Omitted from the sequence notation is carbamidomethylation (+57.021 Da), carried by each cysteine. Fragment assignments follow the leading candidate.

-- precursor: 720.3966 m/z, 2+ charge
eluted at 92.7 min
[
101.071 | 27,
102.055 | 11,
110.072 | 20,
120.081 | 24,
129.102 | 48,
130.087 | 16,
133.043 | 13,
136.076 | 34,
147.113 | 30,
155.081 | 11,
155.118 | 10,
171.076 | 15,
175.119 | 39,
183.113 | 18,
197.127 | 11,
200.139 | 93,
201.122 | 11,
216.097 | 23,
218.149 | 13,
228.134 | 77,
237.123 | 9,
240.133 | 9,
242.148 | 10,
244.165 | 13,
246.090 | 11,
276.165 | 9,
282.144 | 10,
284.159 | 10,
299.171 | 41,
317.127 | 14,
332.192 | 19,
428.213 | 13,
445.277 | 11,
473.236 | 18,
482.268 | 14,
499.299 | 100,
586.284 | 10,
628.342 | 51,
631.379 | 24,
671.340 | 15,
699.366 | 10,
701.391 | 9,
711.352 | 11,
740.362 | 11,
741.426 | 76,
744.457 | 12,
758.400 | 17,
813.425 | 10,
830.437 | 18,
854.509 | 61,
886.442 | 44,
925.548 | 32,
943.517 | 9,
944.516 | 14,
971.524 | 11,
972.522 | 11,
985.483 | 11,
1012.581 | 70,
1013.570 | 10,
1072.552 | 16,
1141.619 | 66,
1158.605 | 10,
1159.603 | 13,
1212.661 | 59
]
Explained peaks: y1 +R = 175.119 | y4 +PQV = 499.299 | y5 +E = 628.342 | y6 +L = 741.426 | y7 +L = 854.509 | y8 +A = 925.548 | y9 +S = 1012.581 | y10 +E = 1141.619 | y11 +A = 1212.661 | b2 +NL = 228.134 | b3 +A = 299.171 | b4 +E = 428.213 | b6 +SA = 586.284 | b7 +L = 699.366 | y4-17 = 482.268 | b3-17 = 282.144 | a2 = 200.139 | imm(Q) = 101.071 | imm(E) = 102.055
Possible sequences:
1. NLAESALLEPQVR [high]
PTMs: none
Elemental formula: C62H106N18O21
Theoretical neutral mass: 1438.7780 Da
Precursor mass error: +0.5 ppm
Intensity explained: 55%
Taxon: Mus musculus
Observed mass: 1438.779 Da
Order taken from the database: N1-L2, P10-V12

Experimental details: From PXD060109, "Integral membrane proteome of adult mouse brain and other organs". Origin (species): Mus musculus. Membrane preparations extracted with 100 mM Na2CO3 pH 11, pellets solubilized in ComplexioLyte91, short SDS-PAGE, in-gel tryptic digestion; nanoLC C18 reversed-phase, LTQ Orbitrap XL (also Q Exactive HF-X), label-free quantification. Recorded for this sample: genotype: wild type; material: spleen; extract: integral membrane fraction (carbonate-extracted); time: adult. Enzyme used for proteolysis: trypsin.